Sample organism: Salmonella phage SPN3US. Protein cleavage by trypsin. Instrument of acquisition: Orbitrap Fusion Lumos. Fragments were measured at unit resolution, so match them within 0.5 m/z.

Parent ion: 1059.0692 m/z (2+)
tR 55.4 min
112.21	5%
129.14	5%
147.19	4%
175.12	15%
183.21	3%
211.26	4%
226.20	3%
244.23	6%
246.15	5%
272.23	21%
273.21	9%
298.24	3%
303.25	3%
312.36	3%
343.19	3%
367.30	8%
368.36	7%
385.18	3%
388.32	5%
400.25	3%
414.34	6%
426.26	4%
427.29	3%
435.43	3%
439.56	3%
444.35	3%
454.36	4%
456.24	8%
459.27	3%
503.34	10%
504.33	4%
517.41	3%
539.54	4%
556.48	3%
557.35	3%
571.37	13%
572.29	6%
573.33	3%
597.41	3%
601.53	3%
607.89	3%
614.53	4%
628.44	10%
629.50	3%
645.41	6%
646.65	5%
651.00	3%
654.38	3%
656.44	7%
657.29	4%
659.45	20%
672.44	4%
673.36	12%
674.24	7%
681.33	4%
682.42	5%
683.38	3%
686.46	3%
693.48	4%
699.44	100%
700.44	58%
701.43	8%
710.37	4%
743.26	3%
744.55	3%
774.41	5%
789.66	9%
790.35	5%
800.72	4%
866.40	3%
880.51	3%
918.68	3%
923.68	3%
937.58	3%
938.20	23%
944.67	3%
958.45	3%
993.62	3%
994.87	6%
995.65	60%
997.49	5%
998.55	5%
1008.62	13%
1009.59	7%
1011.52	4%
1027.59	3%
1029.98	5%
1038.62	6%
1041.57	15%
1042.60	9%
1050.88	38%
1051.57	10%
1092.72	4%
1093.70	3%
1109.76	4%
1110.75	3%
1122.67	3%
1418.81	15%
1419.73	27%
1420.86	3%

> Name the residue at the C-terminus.
That is lysine (K).

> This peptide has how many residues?
19 residues in total.

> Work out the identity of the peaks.
147.19 = y1; 244.23 = y2; 400.25 = y3; 628.44 = y5; 699.44 = y6; 1008.62 = y9; 993.62 = y18++; 388.32 = b4; 673.36 = b6; 1109.76 = b10; 1418.81 = b13; 129.14 = y1-H2O; 226.20 = y2-H2O; 682.42 = y6-NH3; 656.44 = b6-NH3; 866.40 = b8-NH3; 1092.72 = b10-NH3; 175.12 = a2; 303.25 = a3; 645.41 = a6; 629.50 = y5 isotope; 674.24 = b6 isotope; 700.44 = y6 isotope; 1009.59 = y9 isotope; 1110.75 = b10 isotope

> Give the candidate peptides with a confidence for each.
MAQGERPLILPPDAPMRPK [0.99]